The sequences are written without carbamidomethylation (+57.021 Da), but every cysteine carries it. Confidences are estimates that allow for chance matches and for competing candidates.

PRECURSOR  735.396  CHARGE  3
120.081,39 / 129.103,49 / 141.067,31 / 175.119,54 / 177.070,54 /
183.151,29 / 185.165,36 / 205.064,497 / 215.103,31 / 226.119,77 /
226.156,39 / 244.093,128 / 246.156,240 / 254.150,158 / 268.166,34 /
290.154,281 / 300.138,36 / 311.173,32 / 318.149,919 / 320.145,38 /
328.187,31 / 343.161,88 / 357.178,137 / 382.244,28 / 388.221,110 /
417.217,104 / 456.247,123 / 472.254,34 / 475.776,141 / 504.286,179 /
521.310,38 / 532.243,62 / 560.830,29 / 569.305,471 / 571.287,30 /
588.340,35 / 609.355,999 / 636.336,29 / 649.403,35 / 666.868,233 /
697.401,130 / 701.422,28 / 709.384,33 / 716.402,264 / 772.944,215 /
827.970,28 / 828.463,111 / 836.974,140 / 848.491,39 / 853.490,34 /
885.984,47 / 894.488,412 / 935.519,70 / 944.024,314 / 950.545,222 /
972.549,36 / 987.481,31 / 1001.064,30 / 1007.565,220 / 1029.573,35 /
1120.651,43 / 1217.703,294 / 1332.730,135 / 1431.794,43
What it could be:
- M[Oxidation]GLVDQLVDPLGPGVKPPEAR, probability 0.99
Mods: oxidation on M1; Calculated mass: 2203.1671 Da; Explained intensity: 91%; Precursor neutral mass: 2203.166 Da; Residues whose order the peaks leave open: M1-G2, G14-V15, P18-E19
Fragment ions:
141.067	b2-CH4SO
175.119	y1
177.070	a2
205.064	b2
215.103	int VD
226.156	int KP
244.093	int DQ
246.156	y2
254.150	b3-CH4SO
268.166	int PLG
290.154	a3
300.138	b3-H2O
311.173	int GPGV
318.149	b3
328.187	int LVD
343.161	int VDQ
357.178	int DQL
382.244	int PGVK
417.217	b4
456.247	int LVDQ
472.254	y4
475.776	y9^2
504.286	y10^2
521.310	int PLGPGV
532.243	b5
560.830	y11^2
569.305	y5
609.355	y12^2
666.868	y13^2
697.401	y6
709.384	b7-CH4SO
716.402	y14^2
772.944	y15^2
827.970	y16-H2O^2
828.463	y16-NH3^2
836.974	y16^2
853.490	y8
894.488	y17^2
944.024	y18^2
950.545	y9
987.481	b9
1007.565	y10
1120.651	y11
1217.703	y12
1332.730	y13
1431.794	y14

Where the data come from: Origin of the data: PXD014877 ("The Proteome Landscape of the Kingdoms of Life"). Experimental condition: organism: Gallus gallus; fraction: high-pH fraction 7. Digested with trypsin. Instrument: Q Exactive; fragmentation: HCD.